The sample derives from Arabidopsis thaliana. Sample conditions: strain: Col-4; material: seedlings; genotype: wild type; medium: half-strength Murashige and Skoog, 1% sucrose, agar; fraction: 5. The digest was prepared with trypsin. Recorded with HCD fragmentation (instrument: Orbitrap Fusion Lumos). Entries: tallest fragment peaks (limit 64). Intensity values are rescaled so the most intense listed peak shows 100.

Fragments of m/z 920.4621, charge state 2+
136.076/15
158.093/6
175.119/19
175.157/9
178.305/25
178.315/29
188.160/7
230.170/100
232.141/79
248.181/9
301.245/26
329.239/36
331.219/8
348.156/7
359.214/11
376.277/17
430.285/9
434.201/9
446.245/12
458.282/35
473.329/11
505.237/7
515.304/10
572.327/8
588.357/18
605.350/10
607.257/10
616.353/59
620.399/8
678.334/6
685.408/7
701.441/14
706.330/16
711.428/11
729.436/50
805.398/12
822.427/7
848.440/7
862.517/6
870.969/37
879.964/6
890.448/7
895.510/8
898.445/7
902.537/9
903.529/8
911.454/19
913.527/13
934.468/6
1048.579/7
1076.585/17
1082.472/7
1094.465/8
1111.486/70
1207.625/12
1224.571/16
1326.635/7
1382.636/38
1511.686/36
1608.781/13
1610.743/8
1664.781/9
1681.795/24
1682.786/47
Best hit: [TMT6plex]-VEGTLPSYMQASDGR
Conf.: confident
Mods: a TMT 6/10/11-plex tag on the N-terminus
Formula: C75[13C]4H127N20[15N]O27S
Calculated mass: 1838.9036 Da
Observed mass: 1838.910 Da
Order not fixed by the main ion series: P6-S7, S12-D13
Ions assigned:
immonium Y 136.08
y1-17 158.09
y1 175.12
whole tag 230.17
y2 232.14
a1 301.25
b1 329.24
PSY internal 348.16
a2 430.29
y4 434.20
b2 458.28
y5 505.24
b3 515.30
a4 588.36
PSYMQ internal 607.26
b4 616.35
a5 701.44
b5-18 711.43
b5 729.44
b7-18 895.51
precursor-18^2 911.45
b7 913.53
b8 1076.59
y10-17 1094.47
y10 1111.49
b9 1207.63
y11 1224.57
y13 1382.64
y14 1511.69
b13 1608.78